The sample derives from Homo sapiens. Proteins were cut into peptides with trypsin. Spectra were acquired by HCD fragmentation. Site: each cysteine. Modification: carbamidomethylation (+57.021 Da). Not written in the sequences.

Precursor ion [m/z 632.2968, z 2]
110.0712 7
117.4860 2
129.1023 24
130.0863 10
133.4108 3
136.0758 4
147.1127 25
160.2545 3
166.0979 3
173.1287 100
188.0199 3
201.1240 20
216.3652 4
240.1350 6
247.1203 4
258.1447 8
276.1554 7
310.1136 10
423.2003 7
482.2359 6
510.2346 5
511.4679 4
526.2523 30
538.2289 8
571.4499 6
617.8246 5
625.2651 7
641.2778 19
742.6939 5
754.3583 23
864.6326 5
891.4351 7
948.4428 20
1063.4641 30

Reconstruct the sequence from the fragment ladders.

Taking the precursor at m/z 632.2968 with its charge of 2+, we get a neutral mass of 1262.579 Da.

Start at 19.018 (water plus a proton) and follow the y series from the C-terminus:
y1 147.1127: +128.0949 = K
y2 276.1554: +129.0427 = E
y4 526.2523: +250.0969 = possibly S + Y
y5 641.2778: +115.0255 = D
y6 754.3583: +113.0805 = L/I
y7 891.4351: +137.0768 = H
y8 948.4428: +57.0077 = G
y9 1063.4641: +115.0213 = maybe D
Intact peptide (MH+) less the final y ion: 200.12 = possibly L/I + S, or T + V

b ions, from the N-terminus, starting at a proton (1.007):
b2 201.1240: +200.1167 = possibly L/I + S, or T + V
b(n) 510.2346: +309.1106 = residues not identified by this step

Reading, N- to C-terminus: [200.1167][115.0213]GHLD[250.0969]EK (unresolved stretches are given as masses). Mass does not tell L from I, so L stands for either.

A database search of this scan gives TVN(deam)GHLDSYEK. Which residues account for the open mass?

- TV: calculated 200.116, observed 200.1167
- N(deam): calculated 115.027, observed 115.0213
- SY: calculated 250.095, observed 250.0969
Total: 1262.578 Da calculated, 1262.579 Da from the precursor.

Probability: 99%
Annotation: 110.07 (imm(H)), 129.10 (y1-H2O), 130.09 (y1-NH3), 136.08 (imm(Y)), 147.11 (y1), 173.13 (a2), 201.12 (b2), 258.14 (y2-H2O), 276.16 (y2), 310.11 (internal N(deam)GH), 423.20 (internal N(deam)GHL), 482.24 (a5), 510.23 (b5), 526.25 (y4), 641.28 (y5), 754.36 (y6), 891.44 (y7), 948.44 (y8), 1063.46 (y9)